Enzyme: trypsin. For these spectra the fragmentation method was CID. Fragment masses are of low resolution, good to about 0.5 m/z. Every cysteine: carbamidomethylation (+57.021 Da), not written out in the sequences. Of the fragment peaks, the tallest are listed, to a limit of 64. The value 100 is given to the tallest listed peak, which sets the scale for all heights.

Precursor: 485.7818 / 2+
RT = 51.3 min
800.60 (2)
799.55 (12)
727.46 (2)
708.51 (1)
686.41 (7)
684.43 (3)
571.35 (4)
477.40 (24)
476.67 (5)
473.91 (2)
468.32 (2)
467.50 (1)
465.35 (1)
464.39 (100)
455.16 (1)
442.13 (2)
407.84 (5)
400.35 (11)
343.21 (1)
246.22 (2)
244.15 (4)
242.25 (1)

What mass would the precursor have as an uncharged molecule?
In daltons, 969.549, from (m/z − 1.00728) × 2.

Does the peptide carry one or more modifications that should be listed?
Yes. Present: carbamylation on the N-terminus.

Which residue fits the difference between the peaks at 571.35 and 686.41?
Subtraction gives 115.06, which matches the residue mass of aspartate (D) (115.03).

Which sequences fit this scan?
(carb)-LKDEVVPK (fairly confident)

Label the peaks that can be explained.
400.35 = b(3), 686.41 = y(6), 476.67 = prec-H2O^2, 407.84 = y(7)^2, 244.15 = y(2), 571.35 = y(5), 727.46 = b(6), 343.21 = y(3)

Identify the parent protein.
ATP-dependent protease ATPase subunit ClpY (clpY, P39778), residues 46 to 53.

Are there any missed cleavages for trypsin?
Cleavage was missed after K2, for a total of 1.